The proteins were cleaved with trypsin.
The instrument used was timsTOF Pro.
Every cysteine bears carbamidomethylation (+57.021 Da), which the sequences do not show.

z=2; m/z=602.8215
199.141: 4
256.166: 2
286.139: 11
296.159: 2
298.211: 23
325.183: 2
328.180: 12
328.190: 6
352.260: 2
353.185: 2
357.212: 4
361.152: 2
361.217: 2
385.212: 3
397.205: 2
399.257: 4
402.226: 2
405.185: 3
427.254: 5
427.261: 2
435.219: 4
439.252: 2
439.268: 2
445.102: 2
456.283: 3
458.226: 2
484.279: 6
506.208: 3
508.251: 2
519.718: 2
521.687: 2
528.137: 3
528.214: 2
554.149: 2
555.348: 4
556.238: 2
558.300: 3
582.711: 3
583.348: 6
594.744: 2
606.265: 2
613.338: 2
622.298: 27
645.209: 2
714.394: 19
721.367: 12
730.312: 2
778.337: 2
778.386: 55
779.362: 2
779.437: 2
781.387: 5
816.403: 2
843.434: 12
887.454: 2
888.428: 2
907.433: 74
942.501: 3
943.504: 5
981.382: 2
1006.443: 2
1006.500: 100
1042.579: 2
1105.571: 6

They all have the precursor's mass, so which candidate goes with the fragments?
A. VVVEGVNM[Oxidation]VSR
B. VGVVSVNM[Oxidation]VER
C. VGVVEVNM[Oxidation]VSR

Choice A, VVVEGVNM[Oxidation]VSR. Match counts for b and y ions: 14 for A, 2 for B and 9 for C.

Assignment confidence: 0.99
Fragment assignments: y3 at 361.217, y4 at 508.251, y5 at 622.298, y6 at 721.367, y7 at 778.386, y8 at 907.433, y9 at 1006.500, y10 at 1105.571, b2 at 199.141, b3 at 298.211, b4 at 427.254, b5 at 484.279, b6 at 583.348, b9 at 943.504, y5-CH4SO at 558.300, y7-CH4SO at 714.394, y8-CH4SO at 843.434, y9-CH4SO at 942.501, a5 at 456.283, a6 at 555.348, internal-VEG at 286.139, internal-VNM[Oxidation] at 361.152